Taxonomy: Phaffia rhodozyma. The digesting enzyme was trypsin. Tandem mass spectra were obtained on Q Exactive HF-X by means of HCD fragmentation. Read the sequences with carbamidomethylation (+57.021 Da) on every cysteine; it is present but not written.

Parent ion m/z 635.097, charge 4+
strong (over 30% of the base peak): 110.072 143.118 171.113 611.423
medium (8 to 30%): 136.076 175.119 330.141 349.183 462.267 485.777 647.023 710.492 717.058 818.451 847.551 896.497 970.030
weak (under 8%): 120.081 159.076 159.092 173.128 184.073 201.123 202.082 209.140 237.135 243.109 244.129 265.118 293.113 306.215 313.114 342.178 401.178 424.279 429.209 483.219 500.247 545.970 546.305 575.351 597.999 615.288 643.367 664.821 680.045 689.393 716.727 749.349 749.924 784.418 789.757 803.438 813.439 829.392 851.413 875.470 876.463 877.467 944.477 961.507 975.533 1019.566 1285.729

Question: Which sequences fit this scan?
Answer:
* VASNQVFGVHNVSSTYHVPLLLR | 99%

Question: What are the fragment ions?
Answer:
mz,ion
110.07,immonium H
120.08,immonium F
136.08,immonium Y
143.12,a(2)
159.08,int AS
171.11,b(2)
175.12,y(1)
184.07,int SN-18
202.08,int SN
209.14,int VH-28
237.14,int VH
243.11,int NQ
265.12,int TY
306.22,y(5)^2
330.14,int SNQ
342.18,int NQV
401.18,int ASNQ
424.28,y(7)^2
429.21,int SNQV
462.27,y(12)^3
483.22,b(5)-17
500.25,b(5)
545.97,y(14)^3
546.31,y(14)^3+i
598.00,y(16)^3
611.42,y(5)
643.37,y(11)^2
647.02,y(17)^3
680.05,y(18)^3
710.49,y(6)
749.92,y(13)^2
789.76,y(21)^3
813.44,y(22)^3
818.45,y(14)^2
847.55,y(7)
896.50,y(16)^2
970.03,y(17)^2
1019.57,y(18)^2
1285.73,y(11)

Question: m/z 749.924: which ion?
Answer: Peak at m/z 749.924, assigned y(13)^2: the last 13 residues (NVSSTYHVPLLLR), charge 2+.

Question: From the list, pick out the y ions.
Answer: y1, y5, y6, y7, y11, y12, y13, y14, y16, y17, y18, y21 and y22.